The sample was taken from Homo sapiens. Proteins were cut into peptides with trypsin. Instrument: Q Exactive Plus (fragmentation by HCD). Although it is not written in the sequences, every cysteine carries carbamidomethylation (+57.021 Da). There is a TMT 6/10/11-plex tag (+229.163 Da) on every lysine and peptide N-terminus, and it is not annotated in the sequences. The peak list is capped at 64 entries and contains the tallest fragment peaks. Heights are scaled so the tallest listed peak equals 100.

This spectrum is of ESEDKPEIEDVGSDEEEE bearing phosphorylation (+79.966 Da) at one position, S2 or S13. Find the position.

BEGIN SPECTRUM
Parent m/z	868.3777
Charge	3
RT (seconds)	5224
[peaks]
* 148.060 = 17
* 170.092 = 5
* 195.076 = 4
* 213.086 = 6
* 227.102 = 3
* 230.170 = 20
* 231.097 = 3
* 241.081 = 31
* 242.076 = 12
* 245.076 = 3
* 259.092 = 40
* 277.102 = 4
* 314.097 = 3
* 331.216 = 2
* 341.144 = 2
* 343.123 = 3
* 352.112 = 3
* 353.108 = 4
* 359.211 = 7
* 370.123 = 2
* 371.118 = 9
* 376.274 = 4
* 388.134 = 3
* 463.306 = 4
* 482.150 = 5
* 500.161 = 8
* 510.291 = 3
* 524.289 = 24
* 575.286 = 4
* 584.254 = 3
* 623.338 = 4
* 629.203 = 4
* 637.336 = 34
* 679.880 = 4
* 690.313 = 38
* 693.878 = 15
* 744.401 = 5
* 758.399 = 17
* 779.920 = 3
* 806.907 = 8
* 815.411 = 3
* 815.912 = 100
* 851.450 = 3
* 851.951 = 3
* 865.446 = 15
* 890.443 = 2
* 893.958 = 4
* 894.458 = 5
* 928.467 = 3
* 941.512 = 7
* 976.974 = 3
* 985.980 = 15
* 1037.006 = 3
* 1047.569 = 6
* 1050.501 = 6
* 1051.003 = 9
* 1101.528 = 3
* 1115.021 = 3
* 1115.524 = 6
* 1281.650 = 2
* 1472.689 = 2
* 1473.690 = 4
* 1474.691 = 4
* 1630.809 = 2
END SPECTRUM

Site = S13; peptide = ESEDKPEIEDVGS[+79.9663]DEEEE. Evidence: b7²⁺ at 637.336, b4 at 690.313 and b10²⁺ at 815.912. Fits S13. Does not fit S2.

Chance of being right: 99%
Peak identities: 148.060 y1; 227.102 internal-PE; 230.170 whole tag; 245.076 internal-ED; 259.092 y2-H2O; 277.102 y2; 331.216 a1; 359.211 b1; 388.134 y3-H2O; 524.289 b5²⁺; 575.286 b3; 584.254 internal-PEIED; 637.336 b7²⁺; 690.313 b4; 693.878 b8²⁺; 758.399 b9²⁺; 806.907 b10-H2O²⁺; 815.912 b10²⁺; 865.446 b11²⁺; 893.958 b12²⁺; 894.458 b12²⁺+i; 928.467 b13-H3PO4²⁺; 985.980 b14-H3PO4²⁺; 1047.569 b5; 1050.501 b15-H3PO4²⁺; 1051.003 b15-H3PO4²⁺+i; 1115.021 b16-H3PO4²⁺; 1115.524 b16-H3PO4²⁺+i; 1630.809 b10